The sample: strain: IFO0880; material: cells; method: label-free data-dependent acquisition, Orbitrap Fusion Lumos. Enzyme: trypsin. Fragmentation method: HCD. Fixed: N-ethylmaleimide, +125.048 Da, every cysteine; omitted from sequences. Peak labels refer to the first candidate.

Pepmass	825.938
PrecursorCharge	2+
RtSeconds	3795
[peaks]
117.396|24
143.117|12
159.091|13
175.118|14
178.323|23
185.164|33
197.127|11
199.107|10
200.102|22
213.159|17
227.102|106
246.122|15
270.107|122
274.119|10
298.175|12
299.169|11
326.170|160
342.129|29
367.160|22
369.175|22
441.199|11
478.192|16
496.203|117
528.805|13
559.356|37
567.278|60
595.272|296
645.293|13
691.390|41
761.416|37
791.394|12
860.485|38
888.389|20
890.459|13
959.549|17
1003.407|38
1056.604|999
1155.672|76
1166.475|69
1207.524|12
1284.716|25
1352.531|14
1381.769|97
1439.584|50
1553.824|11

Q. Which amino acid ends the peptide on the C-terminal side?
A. Arginine, written R.

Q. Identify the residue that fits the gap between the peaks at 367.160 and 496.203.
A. For a gap of 129.043, the match is glutamate (E), with residue mass 129.043.

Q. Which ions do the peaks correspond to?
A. {"y1 +R": 175.118, "y5": 559.356, "y7 +SD": 761.416, "y8 +V": 860.485, "y9 +V": 959.549, "y10 +P": 1056.604, "y10++": 528.805, "y11 +V": 1155.672, "y12 +E": 1284.716, "y13 +P": 1381.769, "y13++": 691.390, "y15 +GD": 1553.824, "b3 +PGD": 270.107, "b4 +P": 367.160, "b5 +E": 496.203, "b6 +V": 595.272, "b8 +PV": 791.394, "b9 +V": 890.459, "b5-H2O": 478.192, "a6": 567.278, "VI-CO internal": 185.164, "VP internal": 197.127, "PE-CO internal": 199.107, "VI internal": 213.159, "PE internal": 227.102, "PEV internal": 326.170, "DPE internal": 342.129, "DPEV internal": 441.199}

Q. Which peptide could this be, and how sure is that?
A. PGDPEVPVVSDTVIAR
Confidence: almost certain, 99%
Could also be: none found

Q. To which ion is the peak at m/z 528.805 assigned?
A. The ion y10++ gives the peak at m/z 528.805; it corresponds to the last 10 residues (PVVSDTVIAR), charge 2+.